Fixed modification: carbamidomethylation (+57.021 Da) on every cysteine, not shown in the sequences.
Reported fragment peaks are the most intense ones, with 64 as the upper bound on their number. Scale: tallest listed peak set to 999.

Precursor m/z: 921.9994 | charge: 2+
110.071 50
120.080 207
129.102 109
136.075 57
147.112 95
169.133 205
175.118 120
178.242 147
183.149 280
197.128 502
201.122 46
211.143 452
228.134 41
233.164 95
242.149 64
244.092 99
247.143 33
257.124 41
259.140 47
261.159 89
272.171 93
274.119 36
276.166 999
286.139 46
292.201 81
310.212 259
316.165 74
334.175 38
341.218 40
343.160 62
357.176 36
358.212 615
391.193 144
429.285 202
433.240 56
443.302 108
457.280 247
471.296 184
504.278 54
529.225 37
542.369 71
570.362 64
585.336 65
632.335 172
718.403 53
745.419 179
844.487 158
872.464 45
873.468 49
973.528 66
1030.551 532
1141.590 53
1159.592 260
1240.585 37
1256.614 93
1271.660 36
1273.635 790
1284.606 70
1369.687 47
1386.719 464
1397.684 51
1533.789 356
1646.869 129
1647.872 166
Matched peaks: y2 (276.17) | y11 (1273.64) | PLF internal (358.21) | y9 (1030.55) | b2 (197.13) | y12 (1386.72) | PL internal (211.14) | y13 (1533.79) | PL-CO internal (183.15) | y10 (1159.59) | b3 (310.21) | b4 (457.28) | immonium F (120.08) | a2 (169.13) | a4 (429.29) | PLFI internal (471.30) | y6 (745.42) | y5 (632.34) | y14 13C (1647.87) | y7 (844.49) | y3 (391.19) | y14 (1646.87) | y1 (175.12) | NE internal (244.09) | LF-CO internal (233.16) | y11-NH3 (1256.61) | LF internal (261.16) | b3-H2O (292.20) | a5 (542.37) | y8 (973.53) | PLFIN internal (585.34) | b5 (570.36) | IQ internal (242.15) | y4 (504.28) | y10-H2O (1141.59) | y2-NH3 (259.14) | y12-NH3 (1369.69) | GEV internal (286.14) | y15 2+ (872.46) | IN internal (228.13) | VIQ internal (341.22) | INE internal (357.18)
Candidates, best first: {"VPLFINEGEVIQIDTR": "confident"}
Elemental formula: C83H135N21O26 | Theoretical neutral mass: 1841.9887 Da | Mass error: -2.4 ppm | Bonds covered: 15 of 15 | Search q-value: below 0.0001 | Protein: Elongation factor P (efp, A0A2A6EID5) | Precursor neutral mass: 1841.984 Da | Residues whose order the peaks leave open: none

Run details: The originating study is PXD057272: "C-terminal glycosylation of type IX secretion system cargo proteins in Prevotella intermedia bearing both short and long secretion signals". The material is from Prevotella intermedia ATCC 25611 = DSM 20706. Digestion: trypsin. Spectra from Orbitrap Fusion Lumos.